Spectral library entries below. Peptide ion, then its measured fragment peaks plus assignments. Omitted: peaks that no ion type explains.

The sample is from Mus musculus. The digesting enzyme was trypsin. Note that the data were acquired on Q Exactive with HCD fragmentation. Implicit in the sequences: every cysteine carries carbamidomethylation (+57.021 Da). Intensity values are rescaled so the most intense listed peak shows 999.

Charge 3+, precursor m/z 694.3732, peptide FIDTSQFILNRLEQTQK
1389.80 | 51 <y11> / 1317.68 | 73 <b11-H2O> / 1242.72 | 44 <y10> / 1129.64 | 82 <y9> / 1016.55 | 63 <y8> / 999.53 | 40 <y8-NH3> / 968.02 | 106 <b16^2> / 910.98 | 866 <y15^2> / 902.48 | 255 <y15-NH3^2> / 901.97 | 85 <y15-H2O^2> /
853.47 | 184 <y14^2> / 839.41 | 39 <b7> / 803.44 | 147 <y13^2+i> / 802.94 | 131 <y13^2> / 746.40 | 79 <y6> / 633.31 | 49 <y5> / 621.87 | 51 <y10^2> / 504.28 | 51 <y4> / 376.22 | 79 <y3> / 275.17 | 55 <y2> /
261.16 | 151 <b2> / 258.14 | 110 <y2-NH3> / 257.16 | 52 <y2-H2O> / 233.16 | 999 <a2> / 230.11 | 45 <int. QT> / 229.12 | 47 <int. ID> / 217.08 | 67 <int. DT> / 216.10 | 71 <int. SQ> / 201.12 | 79 <int. ID-CO> / 199.07 | 40 <int. DT-H2O> /
147.11 | 96 <y1>
Match probability: 99%

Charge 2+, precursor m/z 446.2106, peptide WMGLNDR
705.34 | 328 <y6> / 574.29 | 841 <y5> / 557.27 | 63 <y5-NH3> / 517.27 | 123 <y4> / 437.70 | 119 <prec-NH3^2> / 404.19 | 124 <y3> / 387.16 | 52 <y3-NH3> / 318.12 | 56 <b2> / 290.13 | 289 <a2> / 175.12 | 435 <y1> /
159.09 | 999 <imm(W)> / 104.05 | 62 <imm(M)> / 86.10 | 859 <imm(L/I)>
Match probability: 99%

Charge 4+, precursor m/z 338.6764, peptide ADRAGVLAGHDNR
669.31 | 277 <y6> / 598.27 | 480 <y5> / 570.30 | 395 <b6> / 541.25 | 152 <y4> / 471.23 | 614 <b5> / 443.23 | 148 <a5> / 427.55 | 253 <y12^3> / 404.19 | 425 <y3> / 400.19 | 124 <int. DRAG> / 391.70 | 288 <y7^2> /
343.17 | 239 <b3> / 341.22 | 89 <int. AGVL> / 335.16 | 896 <y6^2> / 326.15 | 99 <b3-NH3> / 299.64 | 618 <y5^2> / 289.16 | 965 <y2> / 272.13 | 181 <y2-NH3> / 271.13 | 999 <y4^2> / 266.12 | 90 <int. AGH> / 175.12 | 461 <y1> /
112.09 | 185 <imm(R-NH3)> / 110.07 | 714 <imm(H)>
Match probability: 99%